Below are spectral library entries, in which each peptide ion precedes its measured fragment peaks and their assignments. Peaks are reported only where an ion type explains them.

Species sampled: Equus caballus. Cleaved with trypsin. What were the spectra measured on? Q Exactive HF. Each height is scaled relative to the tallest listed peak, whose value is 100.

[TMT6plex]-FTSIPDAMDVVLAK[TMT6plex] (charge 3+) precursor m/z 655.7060
120.081: 5% immonium F
175.090: 2% int. AM-CO
185.092: 4% int. PD-CO
187.108: 5% int. DV-CO
203.085: 2% int. AM
213.087: 34% int. PD
215.103: 3% int. DV
230.170: 22% cleaved tag
247.075: 7% int. MD
284.124: 26% int. PDA
314.171: 2% int. DVV
318.112: 5% int. DAM
346.143: 2% int. MDV
376.275: 53% y(1)
377.238: 6% b(1)
415.164: 2% int. PDAM
433.138: 2% int. DAMD
447.312: 81% y(2)
478.286: 7% b(2)
530.191: 42% int. PDAMD
537.324: 3% a(3)
547.308: 9% b(3)-H2O
560.397: 64% y(3)
565.318: 38% b(3)
650.407: 19% a(4)
659.465: 33% y(4)
660.392: 14% b(4)-H2O
678.402: 100% b(4)
758.533: 4% y(5)
873.560: 5% y(6)
890.481: 27% b(6)
961.519: 23% b(7)
1092.560: 2% b(8)
1207.587: 25% b(9)
1306.661: 2% b(10)
1307.664: 2% b(10) M+1
Probability: 0.99